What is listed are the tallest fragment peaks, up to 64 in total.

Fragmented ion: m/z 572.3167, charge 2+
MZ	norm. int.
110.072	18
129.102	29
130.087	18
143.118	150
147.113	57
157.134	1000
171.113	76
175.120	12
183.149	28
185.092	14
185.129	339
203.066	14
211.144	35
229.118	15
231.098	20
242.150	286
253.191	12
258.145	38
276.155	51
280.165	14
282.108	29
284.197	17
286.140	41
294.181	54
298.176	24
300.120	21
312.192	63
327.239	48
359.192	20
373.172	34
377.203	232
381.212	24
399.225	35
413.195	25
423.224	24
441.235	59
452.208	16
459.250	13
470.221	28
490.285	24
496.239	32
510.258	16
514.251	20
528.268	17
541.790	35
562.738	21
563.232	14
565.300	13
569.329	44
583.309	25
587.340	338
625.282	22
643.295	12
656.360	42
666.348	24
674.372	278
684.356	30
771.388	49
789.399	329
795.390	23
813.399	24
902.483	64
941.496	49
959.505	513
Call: ALGLDSPLTEK
Confidence in the match: near certain
Mods: none; Calculated mass: 1142.6183 Da; Measured neutral mass: 1142.619 Da; Order taken from the database: A1-L2
Interpreted peaks: 129.102 y1-H2O; 130.087 y1-NH3; 143.118 LG-CO internal; 147.113 y1; 157.134 a2; 171.113 LG internal; 183.149 PL-CO internal; 185.092 SP internal; 185.129 b2; 203.066 DS internal; 211.144 PL internal; 229.118 LD internal; 231.098 TE internal; 242.150 b3; 258.145 y2-H2O; 276.155 y2; 280.165 SPL-H2O internal; 282.108 DSP-H2O internal; 284.197 LGL internal; 286.140 GLD internal; 294.181 PLT-H2O internal; 298.176 SPL internal; 300.120 DSP internal; 312.192 PLT internal; 359.192 y3-H2O; 373.172 GLDS internal; 377.203 y3; 399.225 LGLD internal; 441.235 PLTE internal; 490.285 y4; 569.329 y5-H2O; 587.340 y5; 656.360 y6-H2O; 674.372 y6; 771.388 y7-H2O; 789.399 y7; 902.483 y8; 941.496 y9-H2O; 959.505 y9

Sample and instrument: Sample details: run type: standard. Fragmentation used: HCD. Origin: chemical peptide synthesis.